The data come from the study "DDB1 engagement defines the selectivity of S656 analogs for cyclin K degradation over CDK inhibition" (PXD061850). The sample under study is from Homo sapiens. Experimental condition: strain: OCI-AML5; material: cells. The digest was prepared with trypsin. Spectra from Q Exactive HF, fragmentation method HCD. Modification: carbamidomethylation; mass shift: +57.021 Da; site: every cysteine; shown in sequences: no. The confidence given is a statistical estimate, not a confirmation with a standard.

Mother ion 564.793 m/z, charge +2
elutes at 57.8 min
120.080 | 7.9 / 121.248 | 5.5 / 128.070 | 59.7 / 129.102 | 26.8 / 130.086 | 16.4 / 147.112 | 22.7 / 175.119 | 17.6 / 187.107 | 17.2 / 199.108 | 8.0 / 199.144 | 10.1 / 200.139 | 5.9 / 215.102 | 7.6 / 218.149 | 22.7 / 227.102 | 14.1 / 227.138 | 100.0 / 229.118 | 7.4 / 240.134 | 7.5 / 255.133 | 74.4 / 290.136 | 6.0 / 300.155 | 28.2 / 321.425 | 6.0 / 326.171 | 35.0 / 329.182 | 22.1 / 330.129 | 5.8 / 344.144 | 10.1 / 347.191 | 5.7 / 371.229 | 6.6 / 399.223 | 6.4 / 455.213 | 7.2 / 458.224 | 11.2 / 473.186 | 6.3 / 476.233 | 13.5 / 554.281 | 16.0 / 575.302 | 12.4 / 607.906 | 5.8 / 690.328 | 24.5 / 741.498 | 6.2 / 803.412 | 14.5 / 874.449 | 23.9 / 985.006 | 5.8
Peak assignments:
  129.102 y1-H2O
  130.086 y1-NH3
  147.112 y1
  187.107 internal DV-CO
  200.139 y2-H2O
  215.102 internal DV
  218.149 y2
  227.138 a2
  229.118 internal ID
  255.133 b2
  300.155 internal AID
  326.171 b3
  329.182 y3-H2O
  330.129 internal EEA
  344.144 internal DVE
  347.191 y3
  399.223 internal AIDV
  458.224 y4-H2O
  473.186 internal DVEE
  476.233 y4
  554.281 b5
  575.302 y5
  690.328 y6
  803.412 y7
  874.449 y8
Suggested sequence: (+26.02)-VEAIDVEEAK (90%)
Mods: an acetaldehyde adduct on the N-terminus; Monoisotopic mass: 1127.5710 Da; Cleavages seen: 8 of 9; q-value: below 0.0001; Protein's organism: Homo sapiens; Stretches of unproven order: V1-E2